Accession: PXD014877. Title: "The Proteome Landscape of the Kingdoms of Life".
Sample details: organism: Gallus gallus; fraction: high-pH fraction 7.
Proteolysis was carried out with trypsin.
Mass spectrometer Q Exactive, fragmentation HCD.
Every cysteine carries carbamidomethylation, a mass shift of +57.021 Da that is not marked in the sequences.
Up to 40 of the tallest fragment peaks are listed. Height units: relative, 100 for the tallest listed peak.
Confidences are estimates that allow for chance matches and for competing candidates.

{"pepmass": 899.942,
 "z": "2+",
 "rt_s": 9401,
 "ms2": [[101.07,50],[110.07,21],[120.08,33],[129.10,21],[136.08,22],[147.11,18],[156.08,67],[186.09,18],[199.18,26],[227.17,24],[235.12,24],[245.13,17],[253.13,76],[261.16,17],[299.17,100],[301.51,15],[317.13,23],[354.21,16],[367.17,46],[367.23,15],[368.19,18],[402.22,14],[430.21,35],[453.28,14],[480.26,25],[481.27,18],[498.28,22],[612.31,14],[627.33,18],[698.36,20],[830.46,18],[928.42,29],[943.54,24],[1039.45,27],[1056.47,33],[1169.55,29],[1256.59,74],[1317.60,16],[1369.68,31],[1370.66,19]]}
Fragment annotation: 156.08 (y1 +H), 253.13 (y2 +P), 367.17 (y3 +N), 480.26 (y4 +I), 627.33 (y5 +F), 698.36 (y6 +A), 928.42 (y8 +DD), 1056.47 (y9 +Q), 1169.55 (y10 +I), 1256.59 (y11 +S), 1369.68 (y12 +L), 299.17 (b3 +LGQ), 430.21 (b4 +M), 235.12 (y2-H2O), 1039.45 (y9-NH3), 612.31 (b6-H2O), 402.22 (a4), 186.09 (int GQ), 245.13 (int ML), 317.13 (int GQM), 101.07 (Q immonium), 110.07 (H immonium), 120.08 (F immonium)
Peptide call: LGQMLSIQDDAFINPH
Estimated probability: 0.99
Formula: C79H123N21O25S | Intensity explained: 72% | Residues the ladder does not order: L1-Q3